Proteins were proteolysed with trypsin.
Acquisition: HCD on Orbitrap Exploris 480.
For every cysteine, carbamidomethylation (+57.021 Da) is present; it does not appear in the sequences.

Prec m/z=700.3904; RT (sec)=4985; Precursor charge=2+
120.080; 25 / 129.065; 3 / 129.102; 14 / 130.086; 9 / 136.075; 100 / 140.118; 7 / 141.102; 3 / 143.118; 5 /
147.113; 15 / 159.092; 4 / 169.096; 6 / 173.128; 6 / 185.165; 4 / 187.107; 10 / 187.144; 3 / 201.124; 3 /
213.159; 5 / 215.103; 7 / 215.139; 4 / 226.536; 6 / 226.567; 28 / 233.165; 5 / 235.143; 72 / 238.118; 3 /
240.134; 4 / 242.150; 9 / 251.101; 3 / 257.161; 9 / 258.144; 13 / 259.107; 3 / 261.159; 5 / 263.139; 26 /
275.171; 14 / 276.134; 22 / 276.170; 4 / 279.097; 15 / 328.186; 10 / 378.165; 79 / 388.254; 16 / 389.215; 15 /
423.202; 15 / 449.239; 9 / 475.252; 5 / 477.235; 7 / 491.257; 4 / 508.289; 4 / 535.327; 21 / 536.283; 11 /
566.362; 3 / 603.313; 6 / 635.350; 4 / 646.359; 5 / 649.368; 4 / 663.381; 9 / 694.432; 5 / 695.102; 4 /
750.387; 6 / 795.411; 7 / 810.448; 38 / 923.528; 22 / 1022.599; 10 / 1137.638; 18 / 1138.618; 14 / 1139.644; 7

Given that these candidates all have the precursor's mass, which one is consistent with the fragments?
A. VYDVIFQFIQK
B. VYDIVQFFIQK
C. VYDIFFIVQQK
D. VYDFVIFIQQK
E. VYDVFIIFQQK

The answer is A. The b and y ion matches total 12 for A, 10 for B, 7 for C, 7 for D and 9 for E.

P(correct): 90%
Assignments:
| m/z | ion |
|---|---|
| 120.080 | F immonium |
| 129.102 | y1-H2O |
| 130.086 | y1-NH3 |
| 136.075 | Y immonium |
| 147.113 | y1 |
| 185.165 | int VI-CO |
| 187.107 | int DV-CO |
| 213.159 | int VI |
| 215.103 | int DV |
| 233.165 | int IF-CO |
| 235.143 | a2 |
| 242.150 | int IQ |
| 251.101 | int YD-CO |
| 257.161 | y2-H2O |
| 258.144 | y2-NH3 |
| 261.159 | int IF |
| 263.139 | b2 |
| 275.171 | y2 |
| 276.134 | int FQ |
| 279.097 | int YD |
| 328.186 | int DVI |
| 378.165 | b3 |
| 388.254 | y3 |
| 389.215 | int IFQ |
| 423.202 | int FQF |
| 449.239 | a4 |
| 475.252 | int DVIF |
| 477.235 | b4 |
| 535.327 | y4 |
| 536.283 | int IFQF |
| 646.359 | y5-NH3 |
| 663.381 | y5 |
| 810.448 | y6 |
| 923.528 | y7 |
| 1022.599 | y8 |
| 1137.638 | y9 |